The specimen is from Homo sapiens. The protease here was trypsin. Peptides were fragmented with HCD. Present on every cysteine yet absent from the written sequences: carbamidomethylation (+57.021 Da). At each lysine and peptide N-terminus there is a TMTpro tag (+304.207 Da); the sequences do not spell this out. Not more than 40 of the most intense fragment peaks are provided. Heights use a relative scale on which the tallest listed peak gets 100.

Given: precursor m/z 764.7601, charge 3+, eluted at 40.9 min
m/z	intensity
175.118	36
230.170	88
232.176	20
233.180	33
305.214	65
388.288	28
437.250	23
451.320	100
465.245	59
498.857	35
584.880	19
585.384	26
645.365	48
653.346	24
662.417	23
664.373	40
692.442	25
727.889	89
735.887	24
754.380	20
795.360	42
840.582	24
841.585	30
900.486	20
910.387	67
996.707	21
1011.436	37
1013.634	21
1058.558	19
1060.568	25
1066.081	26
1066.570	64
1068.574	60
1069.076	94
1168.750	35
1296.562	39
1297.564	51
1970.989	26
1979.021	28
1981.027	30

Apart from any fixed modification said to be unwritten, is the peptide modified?
No modification to report.

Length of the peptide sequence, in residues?
12 residues in total.

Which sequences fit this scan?
CNTDDTIGDLKK (confidence 0.99)

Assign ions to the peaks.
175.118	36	?
230.170	88	?
232.176	20	?
233.180	33	?
305.214	65	intact tag
388.288	28	?
437.250	23	a1
451.320	100	y1
465.245	59	b1
498.857	35	y3^2
584.880	19	y5^2
585.384	26	y5^2+i
645.365	48	?
653.346	24	?
662.417	23	?
664.373	40	?
692.442	25	?
727.889	89	?
735.887	24	?
754.380	20	?
795.360	42	b4
840.582	24	?
841.585	30	?
900.486	20	?
910.387	67	b5
996.707	21	y3
1011.436	37	b6
1013.634	21	?
1058.558	19	?
1060.568	25	?
1066.081	26	?
1066.570	64	?
1068.574	60	?
1069.076	94	?
1168.750	35	y5
1296.562	39	b9
1297.564	51	b9+i
1970.989	26	?
1979.021	28	?
1981.027	30	?

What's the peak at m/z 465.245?
The annotation at m/z 465.245 is b1, which stands for the first residue (C), charge 1+.